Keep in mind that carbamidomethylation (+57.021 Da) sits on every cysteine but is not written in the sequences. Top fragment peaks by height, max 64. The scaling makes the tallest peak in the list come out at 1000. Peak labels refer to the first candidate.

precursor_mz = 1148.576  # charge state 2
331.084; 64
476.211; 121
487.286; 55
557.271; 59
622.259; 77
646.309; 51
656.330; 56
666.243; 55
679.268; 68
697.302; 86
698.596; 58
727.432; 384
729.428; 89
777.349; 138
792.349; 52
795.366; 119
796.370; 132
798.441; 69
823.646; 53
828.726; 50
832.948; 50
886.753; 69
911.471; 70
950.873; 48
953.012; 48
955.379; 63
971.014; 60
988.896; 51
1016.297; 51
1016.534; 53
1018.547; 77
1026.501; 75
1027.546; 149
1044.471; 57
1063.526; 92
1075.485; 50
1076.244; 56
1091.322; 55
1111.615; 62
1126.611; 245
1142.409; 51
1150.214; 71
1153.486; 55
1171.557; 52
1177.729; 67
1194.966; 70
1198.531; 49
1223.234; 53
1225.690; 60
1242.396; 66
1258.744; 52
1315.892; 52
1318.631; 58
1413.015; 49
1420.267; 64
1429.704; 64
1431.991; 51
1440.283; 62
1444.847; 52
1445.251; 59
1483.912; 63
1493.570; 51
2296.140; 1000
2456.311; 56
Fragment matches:
| m/z | ion |
|---|---|
| 727.432 | y6 |
| 1027.546 | y9 |
| 1126.611 | y10 |
| 1225.690 | y11 |
| 476.211 | b4 |
| 795.366 | b7 |
| 622.259 | b5-NH3 |
| 679.268 | b6-NH3 |
| 777.349 | b7-H2O |
| 2296.140 | prec |
What it could be: {"FNVDYGVFEVVNDAPQLLEK": "good"}
Modified residues: none; Elemental formula: C106H158N24O33; Calculated mass: 2295.1423 Da; Bond coverage: 6 of 19; Protein match: Regulator of G-protein signaling 22 (Rgs22, G3UYX5); Residues: 47-66; Protein's organism: Mus musculus; Observed mass: 2295.137 Da; Order not fixed by the main ion series: F1-D4, Y5-V7, F8-E9, N12-A14, P15-K20

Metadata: The sample comes from Mus musculus. Protein digestion was performed with trypsin. Spectra from timsTOF Pro. The software merged each recognised isotope cluster into one peak at charge 1.